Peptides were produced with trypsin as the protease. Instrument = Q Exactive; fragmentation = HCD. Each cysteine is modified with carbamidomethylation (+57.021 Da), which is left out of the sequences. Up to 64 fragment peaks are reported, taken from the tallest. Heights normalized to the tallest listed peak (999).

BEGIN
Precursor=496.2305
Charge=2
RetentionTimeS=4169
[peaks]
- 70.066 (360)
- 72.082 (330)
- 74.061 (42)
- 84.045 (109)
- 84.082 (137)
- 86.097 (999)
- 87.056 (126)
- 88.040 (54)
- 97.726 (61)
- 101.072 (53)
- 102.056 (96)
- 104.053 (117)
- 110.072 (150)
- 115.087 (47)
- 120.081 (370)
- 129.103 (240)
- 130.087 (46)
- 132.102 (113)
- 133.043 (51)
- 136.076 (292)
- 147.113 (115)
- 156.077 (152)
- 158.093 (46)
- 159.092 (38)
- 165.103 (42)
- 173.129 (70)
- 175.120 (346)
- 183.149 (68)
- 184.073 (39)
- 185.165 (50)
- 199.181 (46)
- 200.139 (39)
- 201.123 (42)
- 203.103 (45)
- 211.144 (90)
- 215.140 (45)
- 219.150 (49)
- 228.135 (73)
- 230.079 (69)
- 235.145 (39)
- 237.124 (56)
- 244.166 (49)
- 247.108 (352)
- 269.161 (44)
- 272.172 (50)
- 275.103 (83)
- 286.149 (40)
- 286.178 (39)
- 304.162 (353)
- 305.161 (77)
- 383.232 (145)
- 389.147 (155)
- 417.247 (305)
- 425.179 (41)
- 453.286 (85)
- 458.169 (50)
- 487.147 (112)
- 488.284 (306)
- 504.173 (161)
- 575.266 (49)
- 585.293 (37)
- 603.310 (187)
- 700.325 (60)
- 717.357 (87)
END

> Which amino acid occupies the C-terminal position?
Arginine, symbol R.

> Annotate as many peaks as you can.
175.120 y1 +R, 304.162 y2 +E, 417.247 y3 +L, 488.284 y4 +A, 603.310 y5 +D, 717.357 y6 +N, 275.103 b2 +(pyro)-QY, 389.147 b3 +N, 504.173 b4 +D, 158.093 y1-NH3, 286.149 y2-H2O, 700.325 y6-NH3, 487.147 b4-NH3, 84.045 a1, 247.108 a2, 230.079 ND internal, 86.097 L/I immonium, 87.056 N immonium, 88.040 D immonium, 101.072 Q immonium, 102.056 E immonium, 136.076 Y immonium

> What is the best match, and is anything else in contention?
  (pyro)-QYNDALER: 99%

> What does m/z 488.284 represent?
m/z 488.284 is assigned as y4, that is, the last 4 residues (ALER), charge 1+.

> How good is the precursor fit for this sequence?
theoretical_mz=496.2276; error=+5.8 ppm.